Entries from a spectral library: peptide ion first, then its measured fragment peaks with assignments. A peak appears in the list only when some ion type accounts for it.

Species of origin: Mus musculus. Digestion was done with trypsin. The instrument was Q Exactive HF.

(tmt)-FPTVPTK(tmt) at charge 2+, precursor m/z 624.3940
171.113	4	internal-PT-CO
181.097	11	internal-PT-H2O
199.108	6	internal-PT
230.170	100	whole tag
280.166	5	internal-PTV-H2O
298.177	2	internal-PTV
349.244	27	a1
376.276	17	y1
377.239	28	b1
474.291	2	b2
477.324	7	y2
547.345	4	a3
556.368	3	y3-H2O
557.329	2	b3-H2O
574.377	64	y3
575.339	8	b3
646.413	7	a4
673.445	7	y4
674.403	5	b4
774.491	2	y5
871.546	14	y6
P(correct): 0.99